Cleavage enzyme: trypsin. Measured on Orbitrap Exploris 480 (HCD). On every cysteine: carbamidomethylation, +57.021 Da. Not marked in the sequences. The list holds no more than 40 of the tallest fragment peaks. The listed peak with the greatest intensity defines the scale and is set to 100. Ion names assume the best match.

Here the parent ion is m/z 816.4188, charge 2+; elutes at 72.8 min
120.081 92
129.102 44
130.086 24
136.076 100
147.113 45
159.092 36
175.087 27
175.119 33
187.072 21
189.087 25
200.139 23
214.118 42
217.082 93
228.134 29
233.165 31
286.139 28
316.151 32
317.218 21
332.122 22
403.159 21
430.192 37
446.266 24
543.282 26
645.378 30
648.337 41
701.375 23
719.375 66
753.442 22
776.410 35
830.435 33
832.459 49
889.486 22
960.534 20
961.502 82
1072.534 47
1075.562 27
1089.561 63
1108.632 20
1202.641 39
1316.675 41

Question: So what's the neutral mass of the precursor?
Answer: That works out to 1630.823 Da: (m/z − 1.00728) × 2.

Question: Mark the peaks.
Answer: 217.082 = b2, 961.502 = y8, 719.375 = y6, 1089.561 = y9, 832.459 = y7, 1072.534 = y9-NH3, 147.113 = y1, 129.102 = y1-H2O, 214.118 = internal VN, 1316.675 = y11, 648.337 = y5, 1202.641 = y10, 430.192 = b4, 159.092 = imm(W), 316.151 = b3, 228.134 = internal NL, 543.282 = b5, 189.087 = a2, 130.086 = y1-NH3, 446.266 = y4, 200.139 = internal NL-CO, 332.122 = internal W[Oxidation]E, 317.218 = y3

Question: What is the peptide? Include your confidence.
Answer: TDVNLQELAW[Oxidation]EAVK (0.90)

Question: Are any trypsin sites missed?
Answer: Missed sites: 0.